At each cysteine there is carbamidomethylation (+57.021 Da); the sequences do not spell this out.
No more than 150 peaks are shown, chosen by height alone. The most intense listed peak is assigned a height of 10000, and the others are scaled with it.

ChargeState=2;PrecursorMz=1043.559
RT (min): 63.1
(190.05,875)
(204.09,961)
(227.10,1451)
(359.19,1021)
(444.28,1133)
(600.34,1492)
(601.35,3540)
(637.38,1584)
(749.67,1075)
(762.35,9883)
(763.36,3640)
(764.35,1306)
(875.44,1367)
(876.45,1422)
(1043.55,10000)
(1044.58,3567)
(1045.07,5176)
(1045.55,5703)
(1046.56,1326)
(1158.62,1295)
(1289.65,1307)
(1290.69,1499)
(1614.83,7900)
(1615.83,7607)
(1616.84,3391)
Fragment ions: [(762.35, "y8"), (875.44, "y9 +L"), (1045.55, "y11 +GL"), (1158.62, "y12 +L"), (1289.65, "y13 +M"), (1614.83, "y16 +PEV"), (359.19, "b4"), (1043.55, "precursor^2+"), (227.10, "internal PE"), (763.36, "y8 isotope"), (1046.56, "y11 isotope"), (1615.83, "y16 isotope"), (1616.84, "y16 2nd isotope")]
Hits:
#1 TSLGLPEVMLGLLPGSGGTMR	90%
Modifications: none
Molecular formula: C90H156N24O28S2
Monoisotopic mass: 2085.0962 Da
Share of listed intensity explained: 70%
Neutral mass: 2085.103 Da

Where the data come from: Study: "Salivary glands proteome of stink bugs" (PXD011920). Sample details: material: salivary glands (mature females); extract: soluble protein, trypsin digest. The proteins had been digested by trypsin. Spectra were acquired on Q Exactive Plus.